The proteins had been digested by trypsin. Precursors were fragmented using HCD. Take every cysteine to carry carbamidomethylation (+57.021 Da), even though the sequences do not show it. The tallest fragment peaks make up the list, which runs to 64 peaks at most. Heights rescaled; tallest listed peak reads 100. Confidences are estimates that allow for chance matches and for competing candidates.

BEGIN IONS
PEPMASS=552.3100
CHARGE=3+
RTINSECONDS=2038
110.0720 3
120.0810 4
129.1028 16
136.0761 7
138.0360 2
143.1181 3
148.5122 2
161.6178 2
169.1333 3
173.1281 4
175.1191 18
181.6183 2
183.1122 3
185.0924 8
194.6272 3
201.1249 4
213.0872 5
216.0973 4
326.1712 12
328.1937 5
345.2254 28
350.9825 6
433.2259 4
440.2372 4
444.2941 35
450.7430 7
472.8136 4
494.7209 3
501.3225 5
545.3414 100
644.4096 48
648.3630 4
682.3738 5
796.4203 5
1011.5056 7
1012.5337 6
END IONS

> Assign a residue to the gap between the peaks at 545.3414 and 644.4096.
The gap comes to 99.0682. The residue that fits is valine (V), residue mass 99.0684.

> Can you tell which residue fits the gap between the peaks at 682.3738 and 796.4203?
The match is asparagine (N): gap 114.0465, residue mass 114.0429.

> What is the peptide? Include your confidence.
DPLKVENSQVTVAVR 0.99

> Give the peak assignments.
  173.1281 int. VT-CO
  175.1191 y1
  183.1122 int. VT-H2O
  185.0924 a2
  201.1249 int. VT
  213.0872 b2
  216.0973 int. SQ
  326.1712 b3
  345.2254 y3
  433.2259 b8-H2O^2+
  444.2941 y4
  545.3414 y5
  644.4096 y6
  682.3738 b6
  796.4203 b7
  1011.5056 b9

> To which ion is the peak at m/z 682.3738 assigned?
The peak at m/z 682.3738 belongs to b6, i.e. the first 6 residues (DPLKVE), charge 1+.

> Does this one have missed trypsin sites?
1 (after K4).

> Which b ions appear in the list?
b2, b3, b6, b7 and b9.